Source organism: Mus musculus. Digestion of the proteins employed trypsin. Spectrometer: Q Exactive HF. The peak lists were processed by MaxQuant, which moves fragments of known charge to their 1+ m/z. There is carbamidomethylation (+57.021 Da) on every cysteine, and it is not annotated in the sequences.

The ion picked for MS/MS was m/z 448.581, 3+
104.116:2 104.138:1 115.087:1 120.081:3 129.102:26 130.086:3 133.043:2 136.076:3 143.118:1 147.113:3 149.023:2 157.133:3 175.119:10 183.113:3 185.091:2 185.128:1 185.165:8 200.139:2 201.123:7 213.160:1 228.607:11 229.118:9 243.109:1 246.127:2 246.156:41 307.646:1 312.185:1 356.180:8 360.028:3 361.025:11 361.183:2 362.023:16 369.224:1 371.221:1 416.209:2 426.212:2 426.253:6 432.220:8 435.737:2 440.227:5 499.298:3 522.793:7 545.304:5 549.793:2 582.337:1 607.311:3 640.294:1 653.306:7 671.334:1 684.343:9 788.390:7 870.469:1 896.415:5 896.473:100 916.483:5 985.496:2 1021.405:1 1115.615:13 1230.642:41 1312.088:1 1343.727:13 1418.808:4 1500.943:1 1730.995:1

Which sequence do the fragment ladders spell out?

Precursor m/z 448.581 at 3+ works out to 1342.721 Da neutral mass.

y ions read from the C-terminal end; the starting point is water plus a proton (19.018):
y1 175.119: +156.101 = R
y2 246.156: +71.037 = A
y3 361.183: +115.027 = D
y4 432.220: +71.037 = A
y5 545.304: +113.084 = L/I
y7 788.390: +243.086 = tentatively D + Q, or E + N, or G + W, order unknown
y8 916.483: +128.093 = K
y10 1115.615: +199.132 = tentatively A + K, order unknown
y11 1230.642: +115.027 = D
How far from the last y ion to MH+? 113.09 = L/I

The steps fix LD[199.132]K[243.086]LADAR, where a mass stands for residues that they leave open. L stands for leucine or isoleucine, which have the same mass.

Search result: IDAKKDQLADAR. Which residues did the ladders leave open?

- AK: calculated 199.132, observed 199.132
- DQ: calculated 243.086, observed 243.086
Calculated mass 1342.720 Da; observed 1342.721 Da.

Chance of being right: 0.99
Assigned peaks: 175.119 -> y1+ | 201.123 -> a2+ | 229.118 -> b2+ | 246.156 -> y2+ | 361.183 -> y3+ | 432.220 -> y4+ | 522.793 -> y9++ | 545.304 -> y5+ | 549.793 -> b10++ | 607.311 -> y11-NH3++ | 788.390 -> y7+ | 916.483 -> y8+ | 1115.615 -> y10+ | 1230.642 -> y11+ | 1343.727 -> prec+